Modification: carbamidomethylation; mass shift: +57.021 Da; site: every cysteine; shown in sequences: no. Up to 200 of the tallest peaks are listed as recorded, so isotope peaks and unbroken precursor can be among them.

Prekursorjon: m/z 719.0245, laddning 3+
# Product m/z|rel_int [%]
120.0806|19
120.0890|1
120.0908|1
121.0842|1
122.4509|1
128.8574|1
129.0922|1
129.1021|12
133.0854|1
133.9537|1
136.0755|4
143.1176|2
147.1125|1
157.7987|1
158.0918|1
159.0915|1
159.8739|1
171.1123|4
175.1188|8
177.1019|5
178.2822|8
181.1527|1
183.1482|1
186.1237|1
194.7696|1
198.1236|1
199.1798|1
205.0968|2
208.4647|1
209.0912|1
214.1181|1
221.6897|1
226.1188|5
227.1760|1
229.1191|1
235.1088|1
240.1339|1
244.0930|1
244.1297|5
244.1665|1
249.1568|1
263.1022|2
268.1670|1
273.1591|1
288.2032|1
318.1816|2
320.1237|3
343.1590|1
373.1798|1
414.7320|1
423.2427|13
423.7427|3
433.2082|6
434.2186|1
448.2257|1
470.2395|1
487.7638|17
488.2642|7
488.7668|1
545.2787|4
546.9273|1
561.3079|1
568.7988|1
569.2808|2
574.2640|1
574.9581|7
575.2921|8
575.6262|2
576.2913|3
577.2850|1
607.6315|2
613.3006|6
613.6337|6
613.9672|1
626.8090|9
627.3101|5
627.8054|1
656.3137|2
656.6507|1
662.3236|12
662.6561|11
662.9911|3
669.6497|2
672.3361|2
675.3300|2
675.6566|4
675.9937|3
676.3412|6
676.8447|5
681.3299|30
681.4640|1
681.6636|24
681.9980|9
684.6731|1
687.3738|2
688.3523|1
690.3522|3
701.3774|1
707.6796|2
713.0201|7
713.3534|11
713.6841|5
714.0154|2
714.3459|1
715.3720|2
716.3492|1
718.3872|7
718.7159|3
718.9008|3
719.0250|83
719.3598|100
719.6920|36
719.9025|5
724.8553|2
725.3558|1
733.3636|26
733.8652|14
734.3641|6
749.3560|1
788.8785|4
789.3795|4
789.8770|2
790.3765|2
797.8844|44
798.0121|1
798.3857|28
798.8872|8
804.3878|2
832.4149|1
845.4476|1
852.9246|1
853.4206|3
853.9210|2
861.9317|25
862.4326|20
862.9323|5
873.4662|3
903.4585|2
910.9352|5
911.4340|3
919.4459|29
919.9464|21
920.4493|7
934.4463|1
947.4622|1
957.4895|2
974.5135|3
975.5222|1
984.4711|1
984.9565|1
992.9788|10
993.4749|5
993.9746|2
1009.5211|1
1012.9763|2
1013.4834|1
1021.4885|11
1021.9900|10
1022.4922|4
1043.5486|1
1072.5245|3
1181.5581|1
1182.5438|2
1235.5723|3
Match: LGFDKENVYDELRQCIR [99%]
Mods: only the fixed ones
Precursor error: -0.5 ppm
Matched intensity: 86%
Cleavages seen: 13 of 16
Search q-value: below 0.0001
Taxon: Mus musculus
Neutral mass: 2154.052 Da
Residues the ladder does not order: L12-C15
Explained peaks:
imm. F: 120.0806
imm. F 13C: 121.0842
imm. Y: 136.0755
a2: 143.1176
y1-NH3: 158.0918
b2: 171.1123
y1: 175.1188
int(GF-CO): 177.1019
int(NV-CO): 186.1237
int(GF): 205.0968
int(NV): 214.1181
int(FD-CO): 235.1088
int(EN): 244.0930
int(DK): 244.1297
int(FD): 263.1022
y2: 288.2032
b3: 318.1816
int(GFD): 320.1237
int(ENV): 343.1590
y6-NH3²⁺: 414.7320
y6²⁺: 423.2427
y6²⁺ 13C: 423.7427
b4: 433.2082
y7²⁺: 487.7638
y7²⁺ 13C: 488.2642
y7²⁺ 13C2: 488.7668
y8²⁺: 545.2787
b5: 561.3079
y14³⁺: 613.3006
y14³⁺ 13C: 613.6337
y14³⁺ 13C2: 613.9672
y9²⁺: 626.8090
y9²⁺ 13C: 627.3101
y15³⁺: 662.3236
y15³⁺ 13C: 662.6561
y15³⁺ 13C2: 662.9911
b6-H2O: 672.3361
y10²⁺: 676.3412
y10²⁺ 13C: 676.8447
y16³⁺: 681.3299
y16³⁺ 13C: 681.6636
y16³⁺ 13C2: 681.9980
b6: 690.3522
p-H2O³⁺: 713.0201
p-NH3³⁺: 713.3534
p-NH3³⁺ 13C: 713.6841
p-NH3³⁺ 13C2: 714.0154
p-NH3³⁺ 13C3: 714.3459
y5-NH3: 715.3720
p³⁺: 719.0250
p³⁺ 13C: 719.3598
p³⁺ 13C2: 719.6920
y11-NH3²⁺: 724.8553
y11-NH3²⁺ 13C: 725.3558
y11²⁺: 733.3636
y11²⁺ 13C: 733.8652
y11²⁺ 13C2: 734.3641
y12-H2O²⁺: 788.8785
y12-H2O²⁺ 13C: 789.3795
y12-H2O²⁺ 13C2: 789.8770
y12-H2O²⁺ 13C3: 790.3765
y12²⁺: 797.8844
y12²⁺ 13C: 798.3857
y12²⁺ 13C2: 798.8872
b7: 804.3878
y13-H2O²⁺: 852.9246
y13-NH3²⁺: 853.4206
y13-NH3²⁺ 13C: 853.9210
y13²⁺: 861.9317
y13²⁺ 13C: 862.4326
y13²⁺ 13C2: 862.9323
b8: 903.4585
y14-NH3²⁺: 910.9352
y14-NH3²⁺ 13C: 911.4340
y14²⁺: 919.4459
y14²⁺ 13C: 919.9464
y14²⁺ 13C2: 920.4493
b15²⁺: 934.4463
y7-NH3: 957.4895
y7: 974.5135
y7 13C: 975.5222
y15-NH3²⁺: 984.4711
y15²⁺: 992.9788
y15²⁺ 13C: 993.4749
y15²⁺ 13C2: 993.9746
y16-NH3²⁺: 1012.9763
y16-NH3²⁺ 13C: 1013.4834
y16²⁺: 1021.4885
y16²⁺ 13C: 1021.9900
y16²⁺ 13C2: 1022.4922
y8-NH3: 1072.5245
b10: 1181.5581
y9-NH3: 1235.5723

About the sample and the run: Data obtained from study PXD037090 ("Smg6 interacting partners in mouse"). Organism(s): Mus musculus. Sample details: material: chromatoid body from testis; genotype: control (Smg6 floxed, Ngn3-Cre negative); extract: DDX4 immunoprecipitation (chromatoid body isolation). The protease here was trypsin. Acquisition: HCD on LTQ Orbitrap Elite.